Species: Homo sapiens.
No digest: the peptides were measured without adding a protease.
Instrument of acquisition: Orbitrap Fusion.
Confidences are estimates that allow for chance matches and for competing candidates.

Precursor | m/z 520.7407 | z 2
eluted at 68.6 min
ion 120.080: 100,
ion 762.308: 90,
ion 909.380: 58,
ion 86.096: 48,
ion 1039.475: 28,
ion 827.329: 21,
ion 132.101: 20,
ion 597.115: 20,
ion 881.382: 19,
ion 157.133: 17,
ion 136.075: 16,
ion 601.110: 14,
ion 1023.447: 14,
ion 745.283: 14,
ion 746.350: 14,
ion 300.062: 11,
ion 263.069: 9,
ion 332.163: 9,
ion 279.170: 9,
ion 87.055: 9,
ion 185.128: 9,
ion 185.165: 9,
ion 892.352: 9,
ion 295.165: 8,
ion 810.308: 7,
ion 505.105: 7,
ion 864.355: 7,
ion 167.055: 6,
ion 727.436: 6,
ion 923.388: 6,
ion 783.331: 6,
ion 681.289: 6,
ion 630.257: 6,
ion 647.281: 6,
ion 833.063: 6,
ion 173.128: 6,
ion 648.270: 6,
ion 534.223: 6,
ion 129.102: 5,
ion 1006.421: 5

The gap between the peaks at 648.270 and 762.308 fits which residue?
Subtraction gives 114.038, which matches the residue mass of asparagine (N) (114.043).

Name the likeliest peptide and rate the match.
1. AIM[+15.9949]DSNNFL: 0.99

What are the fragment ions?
{"120.080": "immonium F", "762.308": "b7", "909.380": "b8", "86.096": "immonium L/I", "132.101": "y1", "881.382": "a8", "157.133": "a2", "745.283": "b7-NH3", "263.069": "internal-M[+15.9949]D", "332.163": "b3", "279.170": "y2", "87.055": "immonium N", "185.128": "b2", "892.352": "b8-NH3", "630.257": "b6-H2O", "648.270": "b6", "534.223": "b5"}

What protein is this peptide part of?
O-phosphoseryl-tRNA(Sec) selenium transferase (SEPSECS, Q9HD40), residues 59 to 67.

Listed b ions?
b2, b3, b5, b6, b7 and b8.